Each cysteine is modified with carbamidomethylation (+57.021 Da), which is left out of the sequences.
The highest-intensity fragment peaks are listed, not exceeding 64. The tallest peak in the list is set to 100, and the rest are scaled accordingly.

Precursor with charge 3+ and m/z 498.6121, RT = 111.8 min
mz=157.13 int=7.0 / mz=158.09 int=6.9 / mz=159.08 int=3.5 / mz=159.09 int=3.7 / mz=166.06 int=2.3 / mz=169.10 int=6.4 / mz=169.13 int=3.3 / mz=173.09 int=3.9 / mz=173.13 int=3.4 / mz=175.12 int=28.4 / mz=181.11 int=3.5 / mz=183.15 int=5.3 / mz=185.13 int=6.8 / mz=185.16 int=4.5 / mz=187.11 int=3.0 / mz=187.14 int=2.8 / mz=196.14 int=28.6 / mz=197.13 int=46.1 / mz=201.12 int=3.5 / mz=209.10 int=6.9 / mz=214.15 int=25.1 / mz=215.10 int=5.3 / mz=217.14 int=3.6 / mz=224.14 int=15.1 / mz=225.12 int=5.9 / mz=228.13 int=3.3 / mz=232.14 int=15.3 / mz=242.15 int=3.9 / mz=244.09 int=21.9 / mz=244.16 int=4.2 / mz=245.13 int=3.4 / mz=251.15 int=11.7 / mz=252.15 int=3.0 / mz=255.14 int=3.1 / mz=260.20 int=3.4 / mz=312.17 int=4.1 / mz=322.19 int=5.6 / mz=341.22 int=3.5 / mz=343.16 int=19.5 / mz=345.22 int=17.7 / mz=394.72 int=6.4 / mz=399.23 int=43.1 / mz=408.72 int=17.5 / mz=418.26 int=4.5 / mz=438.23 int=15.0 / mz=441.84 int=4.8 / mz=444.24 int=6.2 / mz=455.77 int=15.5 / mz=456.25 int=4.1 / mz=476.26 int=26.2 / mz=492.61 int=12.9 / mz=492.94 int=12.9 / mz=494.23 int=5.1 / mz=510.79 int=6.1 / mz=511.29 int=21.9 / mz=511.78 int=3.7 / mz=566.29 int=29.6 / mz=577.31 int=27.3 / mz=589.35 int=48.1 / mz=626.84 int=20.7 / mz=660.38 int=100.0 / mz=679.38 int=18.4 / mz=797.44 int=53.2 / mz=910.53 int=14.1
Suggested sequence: QLVDQLHALMIGR 0.99
Modified residues: none
Molecular formula: C65H112N20O18S
Calculated monoisotopic mass: 1492.8184 Da
Intensity explained: 78%
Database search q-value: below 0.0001
Protein: Thymidylate kinase (tmk, Q5LPV9)
Protein positions: 116-128
Organism: Ruegeria pomeroyi
Neutral mass: 1492.814 Da
Order not shown by the fragments: Q1-L2, D4-Q5
Peak labels: 157.13 [AL-CO internal]; 158.09 [y1-NH3]; 175.12 [y1]; 181.11 [HA-CO internal]; 185.13 [AL internal]; 187.11 [VD-CO internal]; 209.10 [HA internal]; 214.15 [a2]; 215.10 [VD internal]; 217.14 [LM-CO internal]; 224.14 [b2-H2O]; 225.12 [b2-NH3]; 232.14 [y2]; 242.15 [b2]; 244.09 [DQ internal]; 245.13 [LM internal]; 251.15 [LH internal]; 322.19 [LHA internal]; 341.22 [b3]; 343.16 [VDQ internal]; 345.22 [y3]; 399.23 [y7++]; 408.72 [b7-H2O++]; 438.23 [b4-H2O]; 444.24 [b8-H2O++]; 455.77 [y8++]; 476.26 [y4]; 492.61 [p-H2O+++]; 492.94 [p-H2O+++ M+1]; 494.23 [DQLH internal]; 566.29 [b5-H2O]; 577.31 [y10++]; 589.35 [y5]; 626.84 [y11++]; 660.38 [y6]; 679.38 [b6-H2O]; 797.44 [y7]; 910.53 [y8]

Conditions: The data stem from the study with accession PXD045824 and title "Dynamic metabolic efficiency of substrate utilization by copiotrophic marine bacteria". Organisms in this study: Alteromonas macleodii and Ruegeria pomeroyi DSS-3. Experimental condition: strain: DSS-3; material: cells; medium: acetate. The protease here was trypsin. The instrument in this experiment was Orbitrap Fusion.